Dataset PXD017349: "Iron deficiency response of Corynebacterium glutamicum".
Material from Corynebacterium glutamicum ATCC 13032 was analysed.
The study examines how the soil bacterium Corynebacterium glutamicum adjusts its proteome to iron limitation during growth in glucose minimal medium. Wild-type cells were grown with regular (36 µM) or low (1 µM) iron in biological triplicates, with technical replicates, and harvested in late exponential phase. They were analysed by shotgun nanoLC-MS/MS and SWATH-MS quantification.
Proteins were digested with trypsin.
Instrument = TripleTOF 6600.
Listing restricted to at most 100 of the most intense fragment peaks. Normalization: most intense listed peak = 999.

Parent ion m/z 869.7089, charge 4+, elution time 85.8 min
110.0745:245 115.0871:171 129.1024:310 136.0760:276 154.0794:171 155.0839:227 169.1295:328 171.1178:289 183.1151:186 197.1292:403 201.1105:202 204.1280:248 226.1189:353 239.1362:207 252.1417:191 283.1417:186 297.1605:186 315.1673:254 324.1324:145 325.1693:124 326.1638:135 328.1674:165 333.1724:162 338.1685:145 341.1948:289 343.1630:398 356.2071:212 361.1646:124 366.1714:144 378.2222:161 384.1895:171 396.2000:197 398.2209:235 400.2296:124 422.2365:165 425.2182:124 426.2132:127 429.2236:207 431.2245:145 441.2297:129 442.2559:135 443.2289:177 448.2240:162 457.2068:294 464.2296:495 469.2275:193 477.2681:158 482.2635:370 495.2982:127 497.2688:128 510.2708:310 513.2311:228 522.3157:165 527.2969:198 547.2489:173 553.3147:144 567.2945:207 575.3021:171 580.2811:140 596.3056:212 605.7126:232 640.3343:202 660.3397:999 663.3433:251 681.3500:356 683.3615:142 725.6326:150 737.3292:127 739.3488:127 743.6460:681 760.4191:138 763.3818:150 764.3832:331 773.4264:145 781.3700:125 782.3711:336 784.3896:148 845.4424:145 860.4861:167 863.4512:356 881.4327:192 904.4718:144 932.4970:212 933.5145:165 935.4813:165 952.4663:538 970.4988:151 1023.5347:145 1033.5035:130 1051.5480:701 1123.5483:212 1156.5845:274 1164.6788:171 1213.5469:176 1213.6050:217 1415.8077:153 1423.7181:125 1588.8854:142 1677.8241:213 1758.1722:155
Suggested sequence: THTGIGNTVAVISDGTAVLGLGDIGPQASLPVMEGK
Chance of being right: 0.90
Modifications: none; Formula: C150H251N41O51S; Precursor error: +1.1 ppm; Intensity explained: 30%; Backbone bonds with an ion: 13 of 35; From protein: Malic enzyme (Cgl3007, Q8NLD5); Species: Corynebacterium glutamicum; Neutral mass: 3474.806 Da; Stretches of unproven order: T1-I5, N7-T8, I12-G15, T16-L19, G20-I24, P26-S29, P31-M33, E34-K36
Interpreted peaks: {"129.1024": "y1-H2O", "315.1673": "y3-H2O", "328.1674": "PVM internal", "333.1724": "y3", "441.2297": "b9++", "457.2068": "PVME internal", "497.2688": "PQASL internal", "510.2708": "b5", "567.2945": "b6", "660.3397": "y6", "764.3832": "b8-H2O", "773.4264": "y7", "782.3711": "b8", "863.4512": "b9-H2O", "881.4327": "b9", "904.4718": "b19++", "932.4970": "y19-NH3++", "952.4663": "b10", "1051.5480": "b11", "1156.5845": "y11", "1213.6050": "y12", "1423.7181": "b15", "1677.8241": "b18-NH3"}